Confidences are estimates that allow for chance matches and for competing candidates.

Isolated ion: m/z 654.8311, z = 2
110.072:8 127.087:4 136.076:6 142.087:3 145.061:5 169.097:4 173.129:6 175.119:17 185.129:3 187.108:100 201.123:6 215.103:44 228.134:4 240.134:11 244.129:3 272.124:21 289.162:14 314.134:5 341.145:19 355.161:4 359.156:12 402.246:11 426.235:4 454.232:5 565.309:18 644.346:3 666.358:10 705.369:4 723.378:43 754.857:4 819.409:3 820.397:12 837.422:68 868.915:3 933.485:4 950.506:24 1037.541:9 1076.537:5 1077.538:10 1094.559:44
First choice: DVGSLNGTYLNR
Confidence: 99%
Close rivals: n/a
Mods: none; Elemental formula: C55H89N17O20; Calculated monoisotopic mass: 1307.6470 Da; Bonds covered: 10 of 11; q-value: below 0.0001; Organism: Frankia alni; Residues whose order the peaks leave open: D1-V2
Peak labels: {"136.076": "Y immonium", "145.061": "GS internal", "173.129": "SL-28 internal", "175.119": "y1", "187.108": "a2", "201.123": "SL internal", "215.103": "b2", "228.134": "LN internal", "244.129": "a3", "272.124": "b3", "289.162": "y2", "341.145": "b4-18", "359.156": "b4", "402.246": "y3", "454.232": "b5-18", "565.309": "y4", "666.358": "y5", "705.369": "y6-18", "723.378": "y6", "819.409": "y7-18", "820.397": "y7-17", "837.422": "y7", "933.485": "y8-17", "950.506": "y8", "1037.541": "y9", "1077.538": "y10-17", "1094.559": "y10"}

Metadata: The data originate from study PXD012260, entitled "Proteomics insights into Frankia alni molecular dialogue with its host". This one is from Frankia alni ACN14a. Recorded for this sample: strain: ACN14a. Protease used: trypsin. The instrument used was Q Exactive.